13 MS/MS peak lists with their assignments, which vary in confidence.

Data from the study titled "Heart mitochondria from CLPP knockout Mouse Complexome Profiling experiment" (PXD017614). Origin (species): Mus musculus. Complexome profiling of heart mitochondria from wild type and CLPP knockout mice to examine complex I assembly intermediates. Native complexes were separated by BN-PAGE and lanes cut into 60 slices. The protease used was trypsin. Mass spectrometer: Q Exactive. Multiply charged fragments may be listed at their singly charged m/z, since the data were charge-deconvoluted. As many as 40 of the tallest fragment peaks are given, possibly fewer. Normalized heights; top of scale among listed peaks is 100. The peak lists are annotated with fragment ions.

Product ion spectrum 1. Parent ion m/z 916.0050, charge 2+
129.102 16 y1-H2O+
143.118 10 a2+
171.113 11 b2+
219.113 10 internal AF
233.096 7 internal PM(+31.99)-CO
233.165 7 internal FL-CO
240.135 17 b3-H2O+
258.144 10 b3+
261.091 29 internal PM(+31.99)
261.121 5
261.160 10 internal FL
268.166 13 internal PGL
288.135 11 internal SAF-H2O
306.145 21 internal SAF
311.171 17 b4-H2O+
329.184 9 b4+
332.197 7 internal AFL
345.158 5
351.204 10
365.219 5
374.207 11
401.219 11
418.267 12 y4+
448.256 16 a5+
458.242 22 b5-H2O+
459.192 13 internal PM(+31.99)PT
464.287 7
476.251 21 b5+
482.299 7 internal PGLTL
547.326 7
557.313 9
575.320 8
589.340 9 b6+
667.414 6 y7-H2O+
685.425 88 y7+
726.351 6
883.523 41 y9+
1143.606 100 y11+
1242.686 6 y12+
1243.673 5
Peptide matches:
- GISAFLVPM(+31.99)PTPGLTLGK - good, 90%

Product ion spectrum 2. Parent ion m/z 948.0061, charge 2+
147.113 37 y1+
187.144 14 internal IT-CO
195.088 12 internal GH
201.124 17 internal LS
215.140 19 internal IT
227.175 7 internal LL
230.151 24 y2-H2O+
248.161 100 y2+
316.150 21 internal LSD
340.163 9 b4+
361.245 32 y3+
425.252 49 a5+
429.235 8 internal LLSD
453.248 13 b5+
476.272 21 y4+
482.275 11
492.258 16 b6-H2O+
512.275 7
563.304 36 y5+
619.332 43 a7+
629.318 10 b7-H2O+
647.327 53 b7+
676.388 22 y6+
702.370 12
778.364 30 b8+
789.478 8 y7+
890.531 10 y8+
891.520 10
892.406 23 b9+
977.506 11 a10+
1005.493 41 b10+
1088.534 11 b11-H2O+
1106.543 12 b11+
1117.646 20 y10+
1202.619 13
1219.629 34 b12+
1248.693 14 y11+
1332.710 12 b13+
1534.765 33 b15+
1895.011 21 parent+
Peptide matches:
- KN(-17.03)GGLGHMNITLLSDITK - fair, 70%

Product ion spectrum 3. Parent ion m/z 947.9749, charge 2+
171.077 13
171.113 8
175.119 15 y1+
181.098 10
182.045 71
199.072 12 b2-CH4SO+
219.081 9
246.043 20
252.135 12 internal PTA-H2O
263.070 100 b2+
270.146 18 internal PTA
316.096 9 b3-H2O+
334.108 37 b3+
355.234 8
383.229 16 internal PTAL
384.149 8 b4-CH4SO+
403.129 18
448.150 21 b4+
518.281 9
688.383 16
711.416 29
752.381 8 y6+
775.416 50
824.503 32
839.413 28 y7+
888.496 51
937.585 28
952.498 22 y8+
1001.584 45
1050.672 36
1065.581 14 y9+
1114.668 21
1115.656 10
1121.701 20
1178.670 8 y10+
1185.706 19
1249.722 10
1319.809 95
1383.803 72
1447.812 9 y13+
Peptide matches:
- DM(+15.99)ANPTALLLSAVM(+31.99)MLR - tentative, 50%
- DM(+15.99)ANPTALLLSAVMM(+31.99)LR - speculative, 35%

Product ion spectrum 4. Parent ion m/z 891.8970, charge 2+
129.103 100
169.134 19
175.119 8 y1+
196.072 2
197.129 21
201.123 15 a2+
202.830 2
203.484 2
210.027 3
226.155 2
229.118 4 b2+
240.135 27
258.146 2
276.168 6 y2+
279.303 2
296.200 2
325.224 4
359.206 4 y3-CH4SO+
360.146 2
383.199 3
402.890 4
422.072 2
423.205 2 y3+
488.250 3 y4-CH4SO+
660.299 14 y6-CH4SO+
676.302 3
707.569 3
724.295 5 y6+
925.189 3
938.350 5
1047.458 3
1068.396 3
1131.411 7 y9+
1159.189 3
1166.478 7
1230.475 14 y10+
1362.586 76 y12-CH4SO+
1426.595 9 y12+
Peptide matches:
- VEKPVVEM(+31.99)DGDEM(+15.99)TR - good, 90%

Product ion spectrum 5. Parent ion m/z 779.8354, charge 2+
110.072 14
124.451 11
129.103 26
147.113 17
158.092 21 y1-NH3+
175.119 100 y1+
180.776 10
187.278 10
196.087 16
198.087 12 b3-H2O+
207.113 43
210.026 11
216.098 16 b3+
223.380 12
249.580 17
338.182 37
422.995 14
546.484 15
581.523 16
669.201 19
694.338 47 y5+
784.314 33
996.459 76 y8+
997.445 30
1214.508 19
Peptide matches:
- GGTESMSQSPYC(+57.02)VR - good, 90%

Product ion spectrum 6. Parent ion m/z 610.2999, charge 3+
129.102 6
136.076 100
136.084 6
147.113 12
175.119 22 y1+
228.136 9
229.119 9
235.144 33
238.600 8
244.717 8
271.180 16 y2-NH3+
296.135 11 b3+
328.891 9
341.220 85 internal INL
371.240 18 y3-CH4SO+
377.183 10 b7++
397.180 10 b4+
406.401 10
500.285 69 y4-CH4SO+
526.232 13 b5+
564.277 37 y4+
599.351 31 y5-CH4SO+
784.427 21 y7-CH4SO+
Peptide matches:
- GTHTEINLDNAVEM(+15.99)IR - good, 85%

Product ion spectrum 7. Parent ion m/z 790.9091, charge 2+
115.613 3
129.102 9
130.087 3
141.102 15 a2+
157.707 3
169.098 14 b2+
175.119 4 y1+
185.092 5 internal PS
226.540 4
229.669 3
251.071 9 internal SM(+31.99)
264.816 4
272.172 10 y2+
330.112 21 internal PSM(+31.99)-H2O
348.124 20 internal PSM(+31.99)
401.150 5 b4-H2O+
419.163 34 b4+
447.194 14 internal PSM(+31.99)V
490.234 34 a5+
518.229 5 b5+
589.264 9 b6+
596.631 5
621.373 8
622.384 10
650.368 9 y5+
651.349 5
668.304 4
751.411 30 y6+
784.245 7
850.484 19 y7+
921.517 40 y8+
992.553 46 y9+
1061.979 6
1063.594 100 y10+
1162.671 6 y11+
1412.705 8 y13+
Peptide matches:
- APSM(+31.99)VAAAVTYSKPR - good, 90%

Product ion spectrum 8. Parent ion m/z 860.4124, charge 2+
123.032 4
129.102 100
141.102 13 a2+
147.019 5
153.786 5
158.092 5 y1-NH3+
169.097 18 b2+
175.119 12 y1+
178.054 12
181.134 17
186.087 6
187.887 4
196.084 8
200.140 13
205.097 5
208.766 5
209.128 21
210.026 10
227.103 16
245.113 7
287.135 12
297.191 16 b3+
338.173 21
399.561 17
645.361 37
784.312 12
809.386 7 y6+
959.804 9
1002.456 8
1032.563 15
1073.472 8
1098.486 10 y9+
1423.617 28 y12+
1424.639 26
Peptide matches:
- PAKPEVSSDEDVQYR - fair, 80%

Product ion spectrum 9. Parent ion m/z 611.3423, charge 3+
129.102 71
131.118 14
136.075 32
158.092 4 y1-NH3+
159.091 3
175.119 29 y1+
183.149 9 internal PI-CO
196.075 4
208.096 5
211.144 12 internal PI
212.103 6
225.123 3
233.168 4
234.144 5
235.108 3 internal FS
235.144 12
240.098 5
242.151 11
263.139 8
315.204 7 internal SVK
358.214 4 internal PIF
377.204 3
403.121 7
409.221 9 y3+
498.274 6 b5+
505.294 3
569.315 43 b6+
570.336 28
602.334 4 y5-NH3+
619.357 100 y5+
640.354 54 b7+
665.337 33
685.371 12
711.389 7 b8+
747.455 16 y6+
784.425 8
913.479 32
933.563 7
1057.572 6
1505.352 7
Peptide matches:
- RQAAAAAASTSVKPIFSR - firm, 99%

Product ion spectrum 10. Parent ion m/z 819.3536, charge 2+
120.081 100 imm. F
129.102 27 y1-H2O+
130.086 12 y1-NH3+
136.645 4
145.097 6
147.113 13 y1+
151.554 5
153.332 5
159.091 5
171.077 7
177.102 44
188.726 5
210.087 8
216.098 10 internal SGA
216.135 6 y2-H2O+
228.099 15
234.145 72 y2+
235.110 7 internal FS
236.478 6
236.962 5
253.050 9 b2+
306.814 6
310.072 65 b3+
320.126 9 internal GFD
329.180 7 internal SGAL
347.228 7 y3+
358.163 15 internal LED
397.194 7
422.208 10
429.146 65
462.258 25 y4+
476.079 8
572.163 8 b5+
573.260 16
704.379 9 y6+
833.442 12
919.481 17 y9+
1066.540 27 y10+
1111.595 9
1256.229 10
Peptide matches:
- TC(+47.98)GFDFSGALEDISK - good, 90%

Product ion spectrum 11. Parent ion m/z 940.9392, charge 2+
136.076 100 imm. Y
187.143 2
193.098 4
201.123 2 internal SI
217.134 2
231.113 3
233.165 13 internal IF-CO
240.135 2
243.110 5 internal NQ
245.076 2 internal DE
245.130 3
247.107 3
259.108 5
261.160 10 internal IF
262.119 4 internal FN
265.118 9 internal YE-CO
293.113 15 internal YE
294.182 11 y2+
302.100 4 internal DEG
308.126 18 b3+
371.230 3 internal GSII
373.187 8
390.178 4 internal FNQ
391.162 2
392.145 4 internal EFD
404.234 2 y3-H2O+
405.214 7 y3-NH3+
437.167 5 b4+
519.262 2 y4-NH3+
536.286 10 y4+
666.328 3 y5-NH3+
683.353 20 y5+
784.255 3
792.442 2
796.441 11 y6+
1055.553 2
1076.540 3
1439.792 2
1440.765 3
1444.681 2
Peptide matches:
- SGYEFDEGSIIFNQFK - good, 90%

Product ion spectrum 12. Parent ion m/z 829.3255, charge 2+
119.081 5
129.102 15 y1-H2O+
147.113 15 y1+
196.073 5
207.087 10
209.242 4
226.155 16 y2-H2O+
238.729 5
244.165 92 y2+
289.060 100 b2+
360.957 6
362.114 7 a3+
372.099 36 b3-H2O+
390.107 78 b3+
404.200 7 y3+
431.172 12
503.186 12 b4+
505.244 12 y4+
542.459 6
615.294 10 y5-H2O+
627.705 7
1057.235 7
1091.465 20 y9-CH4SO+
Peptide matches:
- C(+47.98)HTIM(+15.99)NC(+57.02)TQTC(+57.02)PK - good, 90%

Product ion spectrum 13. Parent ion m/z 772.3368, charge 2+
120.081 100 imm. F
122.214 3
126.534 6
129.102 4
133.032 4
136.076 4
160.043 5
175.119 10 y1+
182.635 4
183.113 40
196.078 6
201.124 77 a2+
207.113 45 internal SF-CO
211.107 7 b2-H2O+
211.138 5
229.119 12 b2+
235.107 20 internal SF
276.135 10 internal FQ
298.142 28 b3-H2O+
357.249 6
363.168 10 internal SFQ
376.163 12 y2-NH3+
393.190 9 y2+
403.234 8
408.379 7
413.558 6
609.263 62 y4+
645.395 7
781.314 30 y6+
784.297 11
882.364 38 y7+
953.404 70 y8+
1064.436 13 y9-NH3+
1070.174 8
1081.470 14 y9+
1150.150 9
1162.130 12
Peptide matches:
- EVSFQATGDSEW(+31.99)R - good, 90%